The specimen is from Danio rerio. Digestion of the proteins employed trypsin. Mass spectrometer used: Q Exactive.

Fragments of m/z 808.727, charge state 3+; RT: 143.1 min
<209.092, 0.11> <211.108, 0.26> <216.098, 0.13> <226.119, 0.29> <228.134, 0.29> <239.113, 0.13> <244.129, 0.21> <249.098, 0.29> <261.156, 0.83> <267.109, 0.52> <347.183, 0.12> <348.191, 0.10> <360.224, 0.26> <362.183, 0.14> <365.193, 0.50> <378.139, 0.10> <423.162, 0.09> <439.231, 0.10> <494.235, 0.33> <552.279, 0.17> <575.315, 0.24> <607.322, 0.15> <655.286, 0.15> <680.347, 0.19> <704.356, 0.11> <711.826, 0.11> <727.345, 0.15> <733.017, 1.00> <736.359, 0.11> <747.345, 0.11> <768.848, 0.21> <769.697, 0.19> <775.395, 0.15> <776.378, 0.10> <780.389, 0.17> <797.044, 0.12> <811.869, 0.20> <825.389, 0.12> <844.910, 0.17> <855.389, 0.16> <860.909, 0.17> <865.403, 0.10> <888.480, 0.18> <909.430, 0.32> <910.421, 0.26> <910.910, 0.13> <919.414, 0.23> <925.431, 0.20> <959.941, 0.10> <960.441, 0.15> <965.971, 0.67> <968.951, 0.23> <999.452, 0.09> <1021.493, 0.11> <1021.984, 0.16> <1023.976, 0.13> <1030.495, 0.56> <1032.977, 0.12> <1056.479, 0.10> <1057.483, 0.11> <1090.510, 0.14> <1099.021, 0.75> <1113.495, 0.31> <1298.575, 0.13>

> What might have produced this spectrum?
VQHELEEAEERADIAESQVNK [very high]

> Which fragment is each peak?
261.156: y2
360.224: y3
575.315: y5
704.356: y6
775.395: y7
888.480: y8
680.347: y12^2
780.389: y14^2
844.910: y15^2
909.430: y16^2
965.971: y17^2
1030.495: y18^2
1099.021: y19^2
733.017: y19^3
228.134: b2
365.193: b3
494.235: b4
607.322: b5
736.359: b6
865.403: b7
768.848: b13^2
825.389: b14^2
860.909: b15^2
925.431: b16^2
968.951: b17^2
1032.977: b18^2
244.129: y2-NH3
1021.493: y18-H2O^2
1021.984: y18-NH3^2
1090.510: y19-NH3^2
211.108: b2-NH3
347.183: b3-H2O
919.414: b8-NH3
959.941: b17-H2O^2
960.441: b17-NH3^2
1023.976: b18-H2O^2
216.098: int SQ
239.113: int HE-CO
249.098: int HE-H2O
267.109: int HE